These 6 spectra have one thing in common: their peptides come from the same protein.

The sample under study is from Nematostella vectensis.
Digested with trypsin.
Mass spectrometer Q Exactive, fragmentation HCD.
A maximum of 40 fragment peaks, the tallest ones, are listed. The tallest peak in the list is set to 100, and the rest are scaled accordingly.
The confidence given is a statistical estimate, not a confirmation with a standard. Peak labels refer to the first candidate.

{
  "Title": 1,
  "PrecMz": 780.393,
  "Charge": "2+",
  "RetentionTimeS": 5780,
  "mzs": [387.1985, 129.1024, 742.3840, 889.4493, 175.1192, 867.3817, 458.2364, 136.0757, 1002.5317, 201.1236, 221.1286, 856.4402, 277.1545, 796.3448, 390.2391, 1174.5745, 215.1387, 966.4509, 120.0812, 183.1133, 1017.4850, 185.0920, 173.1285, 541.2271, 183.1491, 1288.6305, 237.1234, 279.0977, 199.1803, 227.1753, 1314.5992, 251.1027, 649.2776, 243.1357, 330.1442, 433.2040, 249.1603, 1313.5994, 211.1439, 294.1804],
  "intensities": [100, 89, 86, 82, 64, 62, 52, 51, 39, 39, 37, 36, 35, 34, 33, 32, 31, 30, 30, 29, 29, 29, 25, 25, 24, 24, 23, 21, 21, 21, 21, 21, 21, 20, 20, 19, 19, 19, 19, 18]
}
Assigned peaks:
  387.1985 y3
  742.3840 y7
  889.4493 y8
  175.1192 y1
  458.2364 y4
  1002.5317 y9
  201.1236 b2
  1174.5745 y11
  120.0812 immonium F
  183.1133 b2-H2O
  173.1285 a2
  541.2271 b6-NH3
  1288.6305 y12
Putative IDs:
#1 LSANGDLFGNLAPDR	99%

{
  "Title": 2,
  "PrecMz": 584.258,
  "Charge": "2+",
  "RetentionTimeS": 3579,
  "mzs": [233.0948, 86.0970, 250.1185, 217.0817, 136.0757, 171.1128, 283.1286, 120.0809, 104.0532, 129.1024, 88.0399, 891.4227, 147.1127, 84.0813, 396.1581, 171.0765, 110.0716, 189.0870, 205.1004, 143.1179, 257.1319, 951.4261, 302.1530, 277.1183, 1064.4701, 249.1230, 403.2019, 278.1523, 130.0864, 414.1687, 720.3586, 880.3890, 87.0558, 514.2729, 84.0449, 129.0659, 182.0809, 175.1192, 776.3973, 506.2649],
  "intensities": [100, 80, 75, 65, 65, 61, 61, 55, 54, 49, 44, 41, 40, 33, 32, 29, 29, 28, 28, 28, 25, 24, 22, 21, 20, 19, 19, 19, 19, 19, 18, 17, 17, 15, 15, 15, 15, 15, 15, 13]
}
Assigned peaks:
  217.0817 b2
  104.0532 immonium M
  129.1024 y1-H2O
  88.0399 immonium D
  147.1127 y1
  84.0813 immonium K-NH3
  189.0870 a2
  951.4261 y8
  278.1523 y2
  130.0864 y1-NH3
  720.3586 y6
  880.3890 y7
  84.0449 immonium E-H2O
  506.2649 y4
Putative IDs:
#1 TDAC[Carbamidomethyl]DVVEMK	90%

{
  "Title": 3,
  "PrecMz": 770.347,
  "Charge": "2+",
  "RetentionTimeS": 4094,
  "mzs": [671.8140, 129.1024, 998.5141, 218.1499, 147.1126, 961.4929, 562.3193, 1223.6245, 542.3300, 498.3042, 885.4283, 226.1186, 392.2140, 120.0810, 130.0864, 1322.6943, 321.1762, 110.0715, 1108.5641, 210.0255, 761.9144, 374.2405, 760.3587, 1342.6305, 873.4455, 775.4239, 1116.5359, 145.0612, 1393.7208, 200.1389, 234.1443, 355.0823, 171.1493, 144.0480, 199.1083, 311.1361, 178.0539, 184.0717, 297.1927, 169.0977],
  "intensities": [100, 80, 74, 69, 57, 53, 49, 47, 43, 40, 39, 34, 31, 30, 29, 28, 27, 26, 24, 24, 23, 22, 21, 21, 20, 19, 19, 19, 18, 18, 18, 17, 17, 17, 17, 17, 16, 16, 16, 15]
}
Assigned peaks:
  129.1024 y1-H2O
  147.1126 y1
  961.4929 y10
  562.3193 y6
  392.2140 y4
  120.0810 immonium F
  130.0864 y1-NH3
  321.1762 y3
  1108.5641 y11
  775.4239 y8
  145.0612 b2
  234.1443 y2
  184.0717 b3-H2O
Putative IDs:
#1 GSGDDFGENVGLASSK	99%
Likely also present: RLIDEEELPAGVAK (2+, m/z 770.42): y2 218.1499, y4 374.2405, b4 498.3042, y6 542.3300, b7 885.4283, b8 998.5141, b11 1223.6245, b12 1322.6943

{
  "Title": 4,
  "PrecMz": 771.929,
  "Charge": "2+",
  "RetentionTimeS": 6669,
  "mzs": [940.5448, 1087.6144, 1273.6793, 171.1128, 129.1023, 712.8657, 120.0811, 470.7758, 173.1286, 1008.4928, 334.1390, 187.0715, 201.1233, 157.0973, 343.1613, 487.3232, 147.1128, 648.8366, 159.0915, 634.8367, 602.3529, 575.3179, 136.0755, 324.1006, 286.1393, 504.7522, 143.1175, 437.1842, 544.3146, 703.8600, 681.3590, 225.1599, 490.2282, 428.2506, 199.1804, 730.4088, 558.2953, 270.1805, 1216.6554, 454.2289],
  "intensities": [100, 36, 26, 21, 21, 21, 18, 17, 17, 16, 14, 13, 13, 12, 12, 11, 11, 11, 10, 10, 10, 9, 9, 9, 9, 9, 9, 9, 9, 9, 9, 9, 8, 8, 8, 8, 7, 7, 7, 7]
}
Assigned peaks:
  940.5448 y8
  1087.6144 y9
  1273.6793 y11
  171.1128 b2
  129.1023 y1-H2O
  120.0811 immonium F
  470.7758 y8(2+)
  334.1390 internal-GEF
  187.0715 internal-GE
  157.0973 internal-GV
  343.1613 internal-DNL
  487.3232 y4
  147.1128 y1
  602.3529 y5
  286.1393 internal-VGE
  143.1175 a2
  544.3146 y9(2+)
  681.3590 internal-PLQDNL
  730.4088 y6
  270.1805 b3
  1216.6554 y10
  454.2289 internal-PLQD
Putative IDs:
#1 IGVGEFPLQDNLLK	99%

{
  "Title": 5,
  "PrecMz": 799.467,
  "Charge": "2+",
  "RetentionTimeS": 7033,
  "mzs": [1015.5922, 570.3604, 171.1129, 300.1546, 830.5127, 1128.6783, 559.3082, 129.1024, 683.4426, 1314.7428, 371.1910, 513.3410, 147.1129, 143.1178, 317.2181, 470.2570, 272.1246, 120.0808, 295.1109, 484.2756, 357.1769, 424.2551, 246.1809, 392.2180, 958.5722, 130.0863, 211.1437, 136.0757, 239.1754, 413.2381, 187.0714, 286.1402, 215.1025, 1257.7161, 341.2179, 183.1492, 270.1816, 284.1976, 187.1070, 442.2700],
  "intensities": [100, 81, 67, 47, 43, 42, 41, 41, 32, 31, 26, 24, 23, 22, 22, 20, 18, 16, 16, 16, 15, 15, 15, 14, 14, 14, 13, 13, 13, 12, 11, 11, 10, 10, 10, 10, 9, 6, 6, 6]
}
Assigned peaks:
  1015.5922 y10
  570.3604 y6
  171.1129 b2
  300.1546 internal-LGE
  830.5127 y8
  1128.6783 y11
  129.1024 y1-H2O
  683.4426 y7
  1314.7428 y13
  371.1910 internal-ALGE
  513.3410 y5
  147.1129 y1
  143.1178 a2
  317.2181 y3
  470.2570 b5
  120.0808 immonium F
  357.1769 internal-GELG
  246.1809 y2
  958.5722 y9
  130.0863 y1-NH3
  413.2381 internal-LGEL
  187.0714 internal-GE
  1257.7161 y12
  341.2179 b4
  270.1816 internal-VAV
  284.1976 b3
Putative IDs:
#1 VALGELGQFIGPVAVK	99%

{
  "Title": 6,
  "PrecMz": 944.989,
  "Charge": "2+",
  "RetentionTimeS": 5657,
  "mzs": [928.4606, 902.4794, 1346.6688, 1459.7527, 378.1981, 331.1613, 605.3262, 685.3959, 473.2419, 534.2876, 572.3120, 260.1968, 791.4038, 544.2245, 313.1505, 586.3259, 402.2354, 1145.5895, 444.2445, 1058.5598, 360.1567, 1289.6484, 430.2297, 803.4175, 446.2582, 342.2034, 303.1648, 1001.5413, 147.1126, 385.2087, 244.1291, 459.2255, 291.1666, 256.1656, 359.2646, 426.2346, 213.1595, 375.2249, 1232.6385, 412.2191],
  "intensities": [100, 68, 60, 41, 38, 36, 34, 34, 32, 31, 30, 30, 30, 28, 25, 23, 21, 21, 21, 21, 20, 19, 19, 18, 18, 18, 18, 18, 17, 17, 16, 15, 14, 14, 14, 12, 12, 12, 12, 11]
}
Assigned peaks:
  1346.6688 y15
  1459.7527 y16
  378.1981 y4
  331.1613 b4
  605.3262 y7
  534.2876 y6
  791.4038 y8
  313.1505 b4-H2O
  402.2354 a5
  1145.5895 y12
  1058.5598 y11
  1289.6484 y14
  430.2297 b5
  303.1648 a4
  1001.5413 y10
  147.1126 y1
  244.1291 internal-SGV
  291.1666 y3
  213.1595 internal-VL
  412.2191 b5-H2O
Putative IDs:
#1 VSSGVLGGSSGPIWAGVSSGK	99%

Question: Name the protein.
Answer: Fibronectin type-III domain-containing protein (NEMVEDRAFT_v1g242265, A7S1W3).